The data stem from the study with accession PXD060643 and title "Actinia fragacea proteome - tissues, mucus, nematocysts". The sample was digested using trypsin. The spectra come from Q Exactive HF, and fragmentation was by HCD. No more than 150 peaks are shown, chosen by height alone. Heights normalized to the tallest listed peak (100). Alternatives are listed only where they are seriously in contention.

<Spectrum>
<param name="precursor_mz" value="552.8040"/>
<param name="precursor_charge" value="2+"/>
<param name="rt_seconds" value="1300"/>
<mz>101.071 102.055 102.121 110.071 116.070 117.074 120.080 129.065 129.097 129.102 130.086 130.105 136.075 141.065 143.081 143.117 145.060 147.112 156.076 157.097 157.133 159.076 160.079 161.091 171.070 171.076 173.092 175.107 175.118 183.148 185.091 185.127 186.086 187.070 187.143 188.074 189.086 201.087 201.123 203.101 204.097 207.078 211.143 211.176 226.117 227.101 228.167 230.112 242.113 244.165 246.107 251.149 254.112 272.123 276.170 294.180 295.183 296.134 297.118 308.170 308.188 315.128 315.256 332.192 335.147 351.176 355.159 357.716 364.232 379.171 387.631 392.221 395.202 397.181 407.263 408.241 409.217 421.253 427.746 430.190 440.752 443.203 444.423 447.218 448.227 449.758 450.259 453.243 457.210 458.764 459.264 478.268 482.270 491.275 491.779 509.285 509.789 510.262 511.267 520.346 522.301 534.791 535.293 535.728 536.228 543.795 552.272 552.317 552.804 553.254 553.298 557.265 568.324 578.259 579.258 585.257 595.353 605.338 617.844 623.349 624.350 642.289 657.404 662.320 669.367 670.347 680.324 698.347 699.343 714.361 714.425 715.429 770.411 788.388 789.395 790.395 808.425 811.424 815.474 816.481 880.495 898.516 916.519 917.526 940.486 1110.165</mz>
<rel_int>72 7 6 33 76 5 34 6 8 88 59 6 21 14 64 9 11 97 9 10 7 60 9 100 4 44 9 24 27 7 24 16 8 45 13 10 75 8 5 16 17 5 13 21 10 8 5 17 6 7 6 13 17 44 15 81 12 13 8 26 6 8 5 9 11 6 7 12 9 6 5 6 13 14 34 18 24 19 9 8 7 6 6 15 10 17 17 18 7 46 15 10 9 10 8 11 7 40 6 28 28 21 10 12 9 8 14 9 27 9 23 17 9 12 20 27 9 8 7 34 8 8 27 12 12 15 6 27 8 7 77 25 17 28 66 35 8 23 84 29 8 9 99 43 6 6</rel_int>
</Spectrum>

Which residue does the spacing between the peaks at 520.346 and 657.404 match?
Observed 137.058, residue mass 137.059, matched to histidine (H).

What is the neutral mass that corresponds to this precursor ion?
With 1.00728 as the proton mass, (m/z − 1.00728) × 2 = 1103.593 Da.

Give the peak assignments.
147.112  y1
294.180  y2
407.263  y3
520.346  y4
657.404  y5
714.425  y6
357.716  y6^2+
815.474  y7
408.241  y7^2+
916.519  y8
458.764  y8^2+
509.285  y9^2+
189.086  b2
585.257  b6
698.347  b7
811.424  b8
129.102  y1-18
130.086  y1-17
276.170  y2-18
898.516  y8-18
449.758  y8-18^2+
171.076  b2-18
272.123  b3-18
430.190  b5-18
940.486  b9-18
161.091  a2
557.265  a6
670.347  a7
543.795  parent-18^2+
552.804  parent^2+
141.065  internal TG-18
159.076  internal TG
175.107  internal TT-28
185.091  internal TT-18
203.101  internal TT
251.149  internal HL
296.134  internal TGH
308.170  internal GHL
364.232  internal HLI
397.181  internal TTGH
409.217  internal TGHL
421.253  internal GHLI
110.071  imm(H)
120.080  imm(F)
130.105  y1-18 M+1
160.079  internal TG M+1
295.183  y2 M+1
450.259  y8-18^2+ M+1
459.264  y8^2+ M+1
509.789  y9^2+ M+1
715.429  y6 M+1
816.481  y7 M+1
917.526  y8 M+1

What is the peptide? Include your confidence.
STTTGHLIFK
ID confidence: near certain, 99%